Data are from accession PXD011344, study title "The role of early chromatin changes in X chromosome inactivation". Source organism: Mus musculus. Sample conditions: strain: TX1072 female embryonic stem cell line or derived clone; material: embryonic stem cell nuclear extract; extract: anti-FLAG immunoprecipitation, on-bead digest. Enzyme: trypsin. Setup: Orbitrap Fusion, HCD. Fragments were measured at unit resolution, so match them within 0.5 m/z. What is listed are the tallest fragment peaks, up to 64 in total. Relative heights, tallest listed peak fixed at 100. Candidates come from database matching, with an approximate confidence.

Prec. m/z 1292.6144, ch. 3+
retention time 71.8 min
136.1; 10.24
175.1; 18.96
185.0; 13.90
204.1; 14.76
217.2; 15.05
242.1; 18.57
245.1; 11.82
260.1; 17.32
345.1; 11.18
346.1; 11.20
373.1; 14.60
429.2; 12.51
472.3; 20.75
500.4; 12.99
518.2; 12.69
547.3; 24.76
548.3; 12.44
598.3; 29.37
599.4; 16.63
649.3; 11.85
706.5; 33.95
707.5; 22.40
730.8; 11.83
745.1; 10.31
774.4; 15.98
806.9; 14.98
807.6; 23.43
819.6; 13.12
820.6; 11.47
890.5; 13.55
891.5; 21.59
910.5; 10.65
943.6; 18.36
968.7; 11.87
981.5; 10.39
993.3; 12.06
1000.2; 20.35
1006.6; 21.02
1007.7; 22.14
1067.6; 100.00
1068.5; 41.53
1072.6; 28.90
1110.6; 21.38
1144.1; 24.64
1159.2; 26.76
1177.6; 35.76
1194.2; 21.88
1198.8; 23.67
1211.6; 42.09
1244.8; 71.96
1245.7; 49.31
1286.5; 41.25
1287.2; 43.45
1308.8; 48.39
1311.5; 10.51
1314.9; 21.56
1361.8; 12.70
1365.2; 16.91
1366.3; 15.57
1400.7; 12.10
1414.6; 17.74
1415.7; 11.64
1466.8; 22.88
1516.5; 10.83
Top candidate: MLTTAGQAAVGSGDAHGDRSVFADAQLGNADIEMTLER (confidence 90%)
Modifications: none
Formula: C160H259N49O59S2
Monoisotopic mass: 3874.8214 Da
Matched intensity: 34%
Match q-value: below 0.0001
Protein match: Plakophilin-2 (Pkp2, Q9CQ73)
Location: 276-313
Order not shown by the fragments: M1-L2, A5-A8, G11-D14, A15-A25, G28-A30, I32-E33, M34-E37
Fragment assignments: 175.1 = y1+; 217.2 = a2+; 245.1 = b2+; 346.1 = b3+; 429.2 = b4-H2O+; 500.4 = y4-H2O+ or b5-H2O+; 518.2 = y4+ or b5+; 547.3 = a6+; 649.3 = y5+; 774.4 = b8+; 891.5 = y7+; 1006.6 = y8+; 1144.1 = y34+++; 1177.6 = y35+++; 1194.2 = b25++; 1211.6 = y36+++; 1286.5 = precursor-H2O+++; 1308.8 = y24++; 1314.9 = b27++; 1361.8 = y12+; 1466.8 = y28++; 1516.5 = y29++